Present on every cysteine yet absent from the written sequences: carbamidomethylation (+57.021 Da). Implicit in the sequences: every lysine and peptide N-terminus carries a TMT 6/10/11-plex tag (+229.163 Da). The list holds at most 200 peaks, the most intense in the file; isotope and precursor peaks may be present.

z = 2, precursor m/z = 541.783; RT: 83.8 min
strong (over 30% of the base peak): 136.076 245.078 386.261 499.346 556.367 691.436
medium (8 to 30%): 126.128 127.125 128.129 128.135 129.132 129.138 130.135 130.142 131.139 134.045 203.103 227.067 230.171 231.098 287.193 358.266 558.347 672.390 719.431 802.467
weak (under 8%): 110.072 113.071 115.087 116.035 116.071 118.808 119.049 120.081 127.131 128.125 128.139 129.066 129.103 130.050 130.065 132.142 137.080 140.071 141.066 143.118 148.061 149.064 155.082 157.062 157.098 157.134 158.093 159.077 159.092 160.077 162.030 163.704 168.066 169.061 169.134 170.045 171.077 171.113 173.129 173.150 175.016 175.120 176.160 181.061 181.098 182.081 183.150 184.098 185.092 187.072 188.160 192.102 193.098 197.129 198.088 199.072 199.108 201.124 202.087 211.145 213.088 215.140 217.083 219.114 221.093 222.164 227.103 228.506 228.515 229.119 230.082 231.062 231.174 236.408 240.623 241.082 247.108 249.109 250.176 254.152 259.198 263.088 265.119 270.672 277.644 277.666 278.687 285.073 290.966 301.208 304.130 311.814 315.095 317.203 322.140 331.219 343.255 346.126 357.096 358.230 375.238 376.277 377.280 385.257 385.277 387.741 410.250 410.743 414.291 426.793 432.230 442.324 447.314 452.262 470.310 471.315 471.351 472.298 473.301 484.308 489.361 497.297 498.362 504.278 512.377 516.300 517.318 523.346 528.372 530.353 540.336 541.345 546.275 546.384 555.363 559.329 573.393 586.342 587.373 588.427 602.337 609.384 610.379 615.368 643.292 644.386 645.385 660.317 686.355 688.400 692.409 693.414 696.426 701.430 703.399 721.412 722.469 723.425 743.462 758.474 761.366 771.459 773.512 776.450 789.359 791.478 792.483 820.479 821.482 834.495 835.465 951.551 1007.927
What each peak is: y1-H2O+ at 116.035, tag reporter at 126.128, tag reporter at 127.125, tag reporter at 127.131, tag reporter at 128.125, tag reporter at 128.129, tag reporter at 128.135, tag reporter at 128.139, tag reporter at 129.132, tag reporter at 129.138, tag reporter at 130.135, tag reporter at 130.142, tag reporter at 131.139, tag reporter M+1 at 132.142, y1+ at 134.045, imm Y at 136.076, imm Y M+1 at 137.080, int. LG-CO at 143.118, int. LG at 171.113, int. GY-CO at 193.098, int. TE-CO at 203.103, int. TE-H2O at 213.088, int. GY at 221.093, whole tag at 230.171, int. TE at 231.098, whole tag M+1 at 231.174, y2-H2O+ at 245.078, int. YT-H2O at 247.108, a1+ at 259.198, y2+ at 263.088, int. YT at 265.119, b1+ at 287.193, int. GYT-H2O at 304.130, int. GYT at 322.140, y3-H2O+ at 346.126, a2+ at 358.266, b2+ at 386.261, a3+ at 471.351, b3+ at 499.346, a4+ at 528.372, b4+ at 556.367, a5+ at 691.436, b5+ at 719.431, a6+ at 792.483, b6-H2O+ at 802.467, b6+ at 820.479, b6+ M+1 at 821.482
Interpretation: GVLGYTED - almost certain, 99%
Formula: C45[13C]4H76N9[15N]O17
Share of listed intensity explained: 72%
Bonds covered: 7 of 7
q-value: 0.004
Stretches of unproven order: none

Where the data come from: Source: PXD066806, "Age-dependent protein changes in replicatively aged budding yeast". Species: Saccharomyces cerevisiae. The proteins underwent trypsin digestion. Instrument used: Q Exactive.